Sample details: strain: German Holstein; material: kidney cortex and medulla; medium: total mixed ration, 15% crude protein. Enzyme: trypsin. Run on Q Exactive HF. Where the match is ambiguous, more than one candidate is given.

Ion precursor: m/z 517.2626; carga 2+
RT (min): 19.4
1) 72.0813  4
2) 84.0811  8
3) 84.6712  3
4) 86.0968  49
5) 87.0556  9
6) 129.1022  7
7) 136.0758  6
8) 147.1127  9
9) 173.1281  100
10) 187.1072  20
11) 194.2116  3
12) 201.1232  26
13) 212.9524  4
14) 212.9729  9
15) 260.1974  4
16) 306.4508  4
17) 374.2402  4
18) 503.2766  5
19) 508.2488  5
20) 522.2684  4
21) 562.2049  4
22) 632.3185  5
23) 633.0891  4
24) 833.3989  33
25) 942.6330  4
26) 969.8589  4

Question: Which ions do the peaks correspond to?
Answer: 147.1127 = y1 | 260.1974 = y2 | 374.2402 = y3 | 503.2766 = y4 | 632.3185 = y5 | 833.3989 = y7 | 201.1232 = b2 | 129.1022 = y1-18 | 173.1281 = a2 | 508.2488 = parent-18^2+ | 84.0811 = immonium K-17 | 86.0968 = immonium L/I | 87.0556 = immonium N

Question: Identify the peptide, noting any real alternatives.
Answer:
1. SLSNEENLK | almost certain

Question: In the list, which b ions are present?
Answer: b2.

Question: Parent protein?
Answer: 6-pyruvoyl tetrahydrobiopterin synthase (A0A3Q1MA59), residues 30 to 38 (other genes whose proteins hold it: 1).

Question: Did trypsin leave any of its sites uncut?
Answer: It has none.

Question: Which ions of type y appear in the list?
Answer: y1, y2, y3, y4, y5 and y7.